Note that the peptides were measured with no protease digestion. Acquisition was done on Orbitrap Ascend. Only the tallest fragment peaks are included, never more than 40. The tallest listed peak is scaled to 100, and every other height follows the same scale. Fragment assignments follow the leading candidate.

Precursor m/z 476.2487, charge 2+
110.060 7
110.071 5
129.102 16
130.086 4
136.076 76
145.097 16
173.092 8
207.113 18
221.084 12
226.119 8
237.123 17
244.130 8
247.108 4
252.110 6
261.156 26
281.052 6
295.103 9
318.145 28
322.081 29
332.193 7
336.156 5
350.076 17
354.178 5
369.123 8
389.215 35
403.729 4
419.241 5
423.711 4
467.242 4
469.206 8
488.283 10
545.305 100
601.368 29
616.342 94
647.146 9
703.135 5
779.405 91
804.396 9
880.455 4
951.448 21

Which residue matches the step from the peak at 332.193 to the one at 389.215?
Observed difference: 57.022. Matching residue: glycine (G). Residue mass: 57.021.

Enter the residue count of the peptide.
10 residues in total.

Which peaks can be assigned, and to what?
545.31,y(6)
616.34,y(7)
779.41,y(8)
136.08,immonium Y
389.22,y(4)
318.15,b(3)-H2O
261.16,y(2)
145.10,a(2)
129.10,y(1)-H2O
488.28,y(5)
244.13,y(2)-NH3
173.09,b(2)
332.19,y(3)
336.16,b(3)
467.24,p-H2O^2
880.46,y(9)
130.09,y(1)-NH3

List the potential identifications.
ATYAGVGANK
Confidence in the match: 0.99
Runners-up: nothing close

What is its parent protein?
ALS2 C-terminal-like protein (ALS2CL, Q60I27), residues 698 to 707.

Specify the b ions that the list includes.
b2 and b3.

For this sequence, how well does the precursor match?
Using the theoretical m/z of 476.2483, one obtains an error of +0.7 ppm.